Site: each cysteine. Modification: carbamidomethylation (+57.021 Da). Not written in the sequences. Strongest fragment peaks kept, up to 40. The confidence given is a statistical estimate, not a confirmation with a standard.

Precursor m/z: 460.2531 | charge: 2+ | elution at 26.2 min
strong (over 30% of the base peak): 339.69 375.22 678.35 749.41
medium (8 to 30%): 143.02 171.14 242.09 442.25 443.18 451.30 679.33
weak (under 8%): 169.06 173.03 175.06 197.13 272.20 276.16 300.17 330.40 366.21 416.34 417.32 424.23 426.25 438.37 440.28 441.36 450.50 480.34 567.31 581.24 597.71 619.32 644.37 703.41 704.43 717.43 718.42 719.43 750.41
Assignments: [(143.02, "a2"), (171.14, "b2"), (175.06, "y1"), (242.09, "b3"), (276.16, "y2"), (339.69, "y6^2"), (375.22, "y7^2"), (440.28, "b5"), (451.30, "p-18^2"), (480.34, "y4"), (581.24, "y5"), (644.37, "b7"), (678.35, "y6"), (679.33, "y6 iso1"), (717.43, "a8"), (749.41, "y7"), (750.41, "y7 iso1")]
Best candidate: GIAPTGFTR [secure]
Molecular formula: C41H66N12O12
Calculated monoisotopic mass: 918.4923 Da
Mass error: -0.7 ppm
Explained intensity: 84%
Backbone bonds with an ion: 6 of 8
Protein: Putative L-lactate dehydrogenase (lldD, P9WND5)
Location: 105-113
Termini: one end was not made by the enzyme
Order not fixed by the main ion series: G1-I2, G6-F7

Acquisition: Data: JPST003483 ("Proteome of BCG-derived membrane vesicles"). This sample is of Mycobacterium tuberculosis variant bovis BCG origin. Proteolysis was carried out with trypsin. Tandem mass spectra were obtained on LTQ Orbitrap Velos Pro. MS2 resolution: low (0.5 m/z tolerance).